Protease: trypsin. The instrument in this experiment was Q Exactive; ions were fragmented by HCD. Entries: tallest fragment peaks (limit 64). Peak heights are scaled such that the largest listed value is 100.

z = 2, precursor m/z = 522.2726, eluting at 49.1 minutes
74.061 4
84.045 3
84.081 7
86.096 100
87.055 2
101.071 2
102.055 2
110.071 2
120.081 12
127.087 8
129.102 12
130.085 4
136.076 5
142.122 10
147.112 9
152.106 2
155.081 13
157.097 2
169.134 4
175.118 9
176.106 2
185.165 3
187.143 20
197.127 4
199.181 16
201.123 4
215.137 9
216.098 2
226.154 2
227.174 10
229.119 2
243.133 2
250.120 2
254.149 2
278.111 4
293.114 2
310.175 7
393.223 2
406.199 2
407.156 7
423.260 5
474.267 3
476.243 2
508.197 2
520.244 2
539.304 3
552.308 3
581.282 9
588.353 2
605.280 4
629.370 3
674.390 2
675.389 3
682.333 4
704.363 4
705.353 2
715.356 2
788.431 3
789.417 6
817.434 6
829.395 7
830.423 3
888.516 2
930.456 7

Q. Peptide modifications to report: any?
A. Modifications to report: none.

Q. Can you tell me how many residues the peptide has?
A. It contains 8 residues.

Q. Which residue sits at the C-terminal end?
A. Lysine [K].

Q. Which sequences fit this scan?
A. ITNYELYK
Reliability: 0.99

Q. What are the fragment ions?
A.
| m/z | ion |
|---|---|
| 147.112 | y(1) |
| 310.175 | y(2) |
| 423.260 | y(3) |
| 552.308 | y(4) |
| 715.356 | y(5) |
| 829.395 | y(6) |
| 930.456 | y(7) |
| 215.137 | b(2) |
| 129.102 | y(1)-H2O |
| 130.085 | y(1)-NH3 |
| 406.199 | y(6)-H2O++ |
| 197.127 | b(2)-H2O |
| 187.143 | a(2) |
| 216.098 | int TN |
| 243.133 | int EL |
| 250.120 | int NY-CO |
| 278.111 | int NY |
| 293.114 | int YE |
| 407.156 | int NYE |
| 74.061 | immonium T |
| 84.045 | immonium E-H2O |
| 84.081 | immonium K-NH3 |
| 86.096 | immonium L/I |
| 87.055 | immonium N |
| 102.055 | immonium E |
| 136.076 | immonium Y |

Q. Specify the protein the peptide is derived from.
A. Protein EMP47 (EMP47, P43555), residues 299 to 306.